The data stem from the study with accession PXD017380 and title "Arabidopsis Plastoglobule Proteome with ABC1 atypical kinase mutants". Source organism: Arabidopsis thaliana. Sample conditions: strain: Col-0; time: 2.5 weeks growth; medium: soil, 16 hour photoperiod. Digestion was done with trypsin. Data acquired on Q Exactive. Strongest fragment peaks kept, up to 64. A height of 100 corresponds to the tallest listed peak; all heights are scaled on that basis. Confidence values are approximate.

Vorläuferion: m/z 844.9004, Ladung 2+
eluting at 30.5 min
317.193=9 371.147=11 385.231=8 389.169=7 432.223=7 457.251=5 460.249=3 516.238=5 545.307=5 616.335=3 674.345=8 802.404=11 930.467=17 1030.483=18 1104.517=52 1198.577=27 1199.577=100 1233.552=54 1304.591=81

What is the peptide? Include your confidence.
AAEIAEC(+71.04)QQEIDAAR (prob. 90%)

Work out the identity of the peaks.
y3 317.193; y4 432.223; y5 545.307; y6 674.345; y7 802.404; y8 930.467; y9 1104.517; y10 1233.552; y11 1304.591

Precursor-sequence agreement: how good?
m/z calculated: 844.8991. Resulting error: +1.6 ppm.

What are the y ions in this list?
y3, y4, y5, y6, y7, y8, y9, y10 and y11.